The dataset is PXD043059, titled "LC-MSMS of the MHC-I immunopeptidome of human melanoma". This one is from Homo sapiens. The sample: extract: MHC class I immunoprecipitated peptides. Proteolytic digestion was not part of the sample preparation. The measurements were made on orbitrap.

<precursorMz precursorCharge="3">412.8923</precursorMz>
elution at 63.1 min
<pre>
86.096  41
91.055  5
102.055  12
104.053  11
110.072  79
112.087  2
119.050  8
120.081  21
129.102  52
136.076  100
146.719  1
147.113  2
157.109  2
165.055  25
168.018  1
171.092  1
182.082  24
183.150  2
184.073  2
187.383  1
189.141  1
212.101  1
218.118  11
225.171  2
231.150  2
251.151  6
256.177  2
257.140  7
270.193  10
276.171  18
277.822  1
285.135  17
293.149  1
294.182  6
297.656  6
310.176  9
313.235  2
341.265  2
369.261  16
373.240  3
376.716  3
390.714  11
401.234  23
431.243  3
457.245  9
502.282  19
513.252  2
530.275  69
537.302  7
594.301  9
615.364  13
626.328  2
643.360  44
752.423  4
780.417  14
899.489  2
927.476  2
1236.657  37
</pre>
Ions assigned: 182.082 [y1], 310.176 [y2], 457.245 [y3], 594.301 [y4], 297.656 [y4^2], 270.193 [b2], 401.234 [b3], 530.275 [b4], 643.360 [b5], 780.417 [b6], 390.714 [b6^2], 927.476 [b7], 293.149 [y2-17], 513.252 [b4-17], 626.328 [b5-17], 373.240 [a3], 502.282 [a4], 615.364 [a5], 752.423 [a6], 899.489 [a7], 1236.657 [precursor], 251.151 [internal-LH], 257.140 [internal-HF-28], 276.171 [internal-FK], 285.135 [internal-HF], 86.096 [imm L/I], 102.055 [imm E], 104.053 [imm M], 110.072 [imm H], 112.087 [imm R-17], 120.081 [imm F], 136.076 [imm Y]
Possible identities: {"RLMELHFKY": 0.99}
Mods: none
Theoretical neutral mass: 1235.6485 Da
Mass error: +5.3 ppm
Matched intensity: 80%
Backbone bonds with an ion: 7 of 8
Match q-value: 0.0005
Protein match: Beta-catenin-like protein 1 (CTNNBL1, Q8WYA6)
Location: 440-448
Species: Homo sapiens